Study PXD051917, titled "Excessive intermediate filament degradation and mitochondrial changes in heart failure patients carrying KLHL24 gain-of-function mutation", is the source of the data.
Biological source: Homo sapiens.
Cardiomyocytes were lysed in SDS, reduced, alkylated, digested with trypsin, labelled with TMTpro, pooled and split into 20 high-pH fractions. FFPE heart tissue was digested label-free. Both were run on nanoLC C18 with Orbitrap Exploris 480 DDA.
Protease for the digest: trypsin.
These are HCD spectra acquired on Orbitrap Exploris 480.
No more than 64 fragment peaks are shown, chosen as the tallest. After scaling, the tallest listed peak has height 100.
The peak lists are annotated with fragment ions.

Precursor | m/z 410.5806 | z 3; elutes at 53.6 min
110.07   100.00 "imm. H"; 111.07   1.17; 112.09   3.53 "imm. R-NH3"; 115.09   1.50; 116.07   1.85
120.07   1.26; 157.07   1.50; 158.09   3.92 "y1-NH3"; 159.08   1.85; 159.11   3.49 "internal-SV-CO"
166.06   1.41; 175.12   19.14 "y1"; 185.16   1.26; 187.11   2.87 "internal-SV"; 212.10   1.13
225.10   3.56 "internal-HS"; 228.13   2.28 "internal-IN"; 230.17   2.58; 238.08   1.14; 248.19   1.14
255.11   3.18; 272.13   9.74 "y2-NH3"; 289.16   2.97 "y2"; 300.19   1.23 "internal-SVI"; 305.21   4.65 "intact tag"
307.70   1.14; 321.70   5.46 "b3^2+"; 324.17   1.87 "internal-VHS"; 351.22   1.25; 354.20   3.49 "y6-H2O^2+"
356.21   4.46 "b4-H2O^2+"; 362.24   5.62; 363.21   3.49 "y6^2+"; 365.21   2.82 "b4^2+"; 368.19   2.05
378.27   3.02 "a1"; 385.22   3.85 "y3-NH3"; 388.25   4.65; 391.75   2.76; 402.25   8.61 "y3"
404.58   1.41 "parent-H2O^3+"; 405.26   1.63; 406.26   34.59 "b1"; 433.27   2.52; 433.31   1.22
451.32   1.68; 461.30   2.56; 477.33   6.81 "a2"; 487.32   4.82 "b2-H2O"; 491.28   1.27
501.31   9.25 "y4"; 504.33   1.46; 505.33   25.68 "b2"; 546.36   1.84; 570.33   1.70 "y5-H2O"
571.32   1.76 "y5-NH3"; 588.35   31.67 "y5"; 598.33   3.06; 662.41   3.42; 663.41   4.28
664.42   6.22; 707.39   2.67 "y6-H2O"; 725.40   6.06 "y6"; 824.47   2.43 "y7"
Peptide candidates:
1. [+304.2071]-TVHSVINR - 90%
2. [+304.2071]-TVHSVLNR - 10%
Mods: a TMTpro tag on the N-terminus | Monoisotopic mass: 1228.7213 Da | Order taken from the database: none